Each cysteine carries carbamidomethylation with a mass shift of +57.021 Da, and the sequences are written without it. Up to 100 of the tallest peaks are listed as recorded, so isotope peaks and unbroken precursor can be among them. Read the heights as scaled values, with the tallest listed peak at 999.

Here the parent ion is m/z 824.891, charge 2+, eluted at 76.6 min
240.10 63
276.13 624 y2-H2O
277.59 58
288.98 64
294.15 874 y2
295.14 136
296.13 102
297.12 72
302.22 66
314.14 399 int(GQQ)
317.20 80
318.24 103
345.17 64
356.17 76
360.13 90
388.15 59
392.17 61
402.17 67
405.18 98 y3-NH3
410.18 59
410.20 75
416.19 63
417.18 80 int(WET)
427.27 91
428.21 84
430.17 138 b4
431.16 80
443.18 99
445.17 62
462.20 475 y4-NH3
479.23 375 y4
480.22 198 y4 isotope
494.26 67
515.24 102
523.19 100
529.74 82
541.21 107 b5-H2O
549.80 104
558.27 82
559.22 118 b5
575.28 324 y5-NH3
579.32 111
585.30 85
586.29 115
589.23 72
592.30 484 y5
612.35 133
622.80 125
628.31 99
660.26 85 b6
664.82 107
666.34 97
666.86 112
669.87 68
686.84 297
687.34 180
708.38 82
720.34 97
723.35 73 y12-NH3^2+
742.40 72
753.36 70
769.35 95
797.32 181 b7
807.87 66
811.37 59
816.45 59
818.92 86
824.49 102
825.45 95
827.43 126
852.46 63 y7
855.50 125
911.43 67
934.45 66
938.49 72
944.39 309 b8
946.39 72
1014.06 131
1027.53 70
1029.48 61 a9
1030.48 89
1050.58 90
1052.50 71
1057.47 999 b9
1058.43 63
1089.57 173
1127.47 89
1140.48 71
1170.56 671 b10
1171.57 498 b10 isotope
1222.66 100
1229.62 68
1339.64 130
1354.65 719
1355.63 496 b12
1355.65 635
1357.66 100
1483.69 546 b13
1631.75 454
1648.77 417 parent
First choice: AN[+0.9840]GWETHFIIGQQF, 0.95
Monoisotopic mass: 1647.7682 Da | Intensity explained: 51% | Measured neutral mass: 1647.767 Da | Order not fixed by the main ion series: A1-W4, G11-Q12

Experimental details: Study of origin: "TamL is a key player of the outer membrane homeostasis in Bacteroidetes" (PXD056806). The sample material stems from Flavobacterium johnsoniae. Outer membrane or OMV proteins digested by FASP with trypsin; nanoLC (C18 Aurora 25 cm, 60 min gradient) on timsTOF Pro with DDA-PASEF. The sample: medium: CYE medium. The digest was prepared with trypsin. MS/MS acquired on timsTOF Pro.